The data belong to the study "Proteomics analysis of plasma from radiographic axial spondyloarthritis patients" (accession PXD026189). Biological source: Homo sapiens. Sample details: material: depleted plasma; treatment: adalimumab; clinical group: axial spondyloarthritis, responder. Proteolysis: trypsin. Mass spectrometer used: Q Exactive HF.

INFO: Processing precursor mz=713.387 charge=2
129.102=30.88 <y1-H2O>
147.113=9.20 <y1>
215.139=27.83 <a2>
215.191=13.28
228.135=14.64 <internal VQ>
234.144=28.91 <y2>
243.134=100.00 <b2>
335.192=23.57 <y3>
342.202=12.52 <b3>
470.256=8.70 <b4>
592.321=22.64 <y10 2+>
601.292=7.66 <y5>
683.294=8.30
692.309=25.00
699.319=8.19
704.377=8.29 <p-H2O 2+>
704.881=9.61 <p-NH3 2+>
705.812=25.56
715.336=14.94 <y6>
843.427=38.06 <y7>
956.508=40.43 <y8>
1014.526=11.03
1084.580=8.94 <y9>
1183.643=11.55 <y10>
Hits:
* IEVQLKNEHTSK	almost certain, 99%
Modified residues: none | Share of listed intensity explained: 82% | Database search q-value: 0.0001 | Measured neutral mass: 1424.759 Da | Residues the ladder does not order: I1-E2, E8-H9